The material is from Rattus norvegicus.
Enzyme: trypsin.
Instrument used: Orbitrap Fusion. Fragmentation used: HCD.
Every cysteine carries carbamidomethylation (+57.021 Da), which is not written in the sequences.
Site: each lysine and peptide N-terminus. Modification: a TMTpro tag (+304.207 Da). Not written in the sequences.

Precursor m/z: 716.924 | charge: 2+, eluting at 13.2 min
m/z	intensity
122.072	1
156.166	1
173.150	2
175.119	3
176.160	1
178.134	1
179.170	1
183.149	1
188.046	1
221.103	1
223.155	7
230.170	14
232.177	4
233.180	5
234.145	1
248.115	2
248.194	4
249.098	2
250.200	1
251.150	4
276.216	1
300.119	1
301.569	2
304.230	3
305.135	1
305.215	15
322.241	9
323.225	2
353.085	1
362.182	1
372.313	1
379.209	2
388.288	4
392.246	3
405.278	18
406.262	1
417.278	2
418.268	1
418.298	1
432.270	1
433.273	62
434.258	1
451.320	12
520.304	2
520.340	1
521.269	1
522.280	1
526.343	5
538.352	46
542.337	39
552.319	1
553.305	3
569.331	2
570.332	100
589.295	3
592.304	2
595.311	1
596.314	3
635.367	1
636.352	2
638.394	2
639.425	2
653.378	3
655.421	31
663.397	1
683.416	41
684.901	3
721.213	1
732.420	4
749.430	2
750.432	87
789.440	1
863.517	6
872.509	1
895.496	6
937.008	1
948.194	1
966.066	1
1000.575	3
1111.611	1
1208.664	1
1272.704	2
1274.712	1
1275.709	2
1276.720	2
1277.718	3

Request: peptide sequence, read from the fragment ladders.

The neutral mass is 1431.833 Da for the 2+ precursor at m/z 716.924.

Reading the y ions from the C-terminus, with water plus a proton (19.018) as the start:
y1 451.320: +432.302 = K(+304.21)
y2 538.352: +87.032 = S
y3 653.378: +115.026 = D
y4 750.432: +97.054 = P
y5 863.517: +113.085 = L/I
y6 1000.575: +137.058 = H
Delta mass, final y ion to intact peptide (MH+): 432.27 = Q with the terminal +304.21

b series (read from the N-terminus; start 1.007, a proton):
b1 433.273: +432.266 = Q with the terminal +304.21
b2 570.332: +137.059 = H
b3 683.416: +113.084 = L/I
b5 895.496: +212.080 = a gap consistent with D + P
How far from the last b ion to MH+ minus water? 519.33 = a gap consistent with K(+304.21) + S

The matched peptide reads QHIPDSK and has a calculated mass of 1431.833 Da. The ladders do not distinguish L from I.

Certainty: 99%
Fragment assignments:
- internal-HI-CO, 223.155
- internal-HI, 251.150
- internal-PDS, 300.119
- whole tag, 305.215
- a_1, 405.278
- b_1, 433.273
- y_1, 451.320
- y_2-H2O, 520.340
- y_2, 538.352
- a_2, 542.337
- b_2-H2O, 552.319
- b_2-NH3, 553.305
- b_2, 570.332
- y_3-H2O, 635.367
- y_3-NH3, 636.352
- y_3, 653.378
- a_3, 655.421
- b_3, 683.416
- y_4-H2O, 732.420
- y_4, 750.432
- y_5, 863.517
- b_5, 895.496
- y_6, 1000.575